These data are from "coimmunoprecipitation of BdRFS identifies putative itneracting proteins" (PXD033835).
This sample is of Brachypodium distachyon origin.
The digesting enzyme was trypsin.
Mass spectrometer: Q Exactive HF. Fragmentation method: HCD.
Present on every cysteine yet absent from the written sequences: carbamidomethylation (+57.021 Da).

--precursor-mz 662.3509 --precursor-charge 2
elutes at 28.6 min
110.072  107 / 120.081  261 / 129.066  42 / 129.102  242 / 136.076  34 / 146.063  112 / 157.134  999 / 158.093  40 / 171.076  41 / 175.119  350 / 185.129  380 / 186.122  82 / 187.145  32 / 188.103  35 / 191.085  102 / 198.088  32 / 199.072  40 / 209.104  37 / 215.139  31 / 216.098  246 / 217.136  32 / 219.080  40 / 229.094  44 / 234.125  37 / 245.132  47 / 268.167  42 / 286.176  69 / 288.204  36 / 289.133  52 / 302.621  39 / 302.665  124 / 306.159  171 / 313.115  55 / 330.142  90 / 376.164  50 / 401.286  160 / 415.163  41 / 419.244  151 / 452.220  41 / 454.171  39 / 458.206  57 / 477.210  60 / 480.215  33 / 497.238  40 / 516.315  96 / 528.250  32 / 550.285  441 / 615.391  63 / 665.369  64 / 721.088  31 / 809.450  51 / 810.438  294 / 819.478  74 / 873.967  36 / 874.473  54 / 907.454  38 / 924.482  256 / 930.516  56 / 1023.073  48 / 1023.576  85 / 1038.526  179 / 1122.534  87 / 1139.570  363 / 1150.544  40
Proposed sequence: AITNNFIMLMR
Estimated confidence: very strong, 99%
Molecular formula: C58H98N16O15S2; Calculated mass: 1322.6839 Da; Mass error: +2.5 ppm; Share of listed intensity explained: 67%; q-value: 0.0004; Precursor neutral mass: 1322.687 Da; Order not shown by the fragments: A1-I2, F6-I7
Interpreted peaks: [(175.119, "y1 +R"), (306.159, "y2 +M"), (419.244, "y3 +L"), (550.285, "y4 +M"), (810.438, "y6 +FI"), (924.482, "y7 +N"), (1038.526, "y8 +N"), (1139.570, "y9 +T"), (185.129, "b2 +AI"), (286.176, "b3 +T"), (158.093, "y1-NH3"), (289.133, "y2-NH3"), (907.454, "y7-NH3"), (268.167, "b3-H2O"), (497.238, "b5-NH3"), (157.134, "a2"), (187.145, "int IT-CO"), (188.103, "int TN-CO"), (198.088, "int TN-H2O"), (215.139, "int IT"), (216.098, "int TN"), (217.136, "int IM-CO"), (229.094, "int NN"), (245.132, "int IM"), (330.142, "int TNN"), (376.164, "int NNF"), (477.210, "int TNNF"), (120.081, "Imm-F")]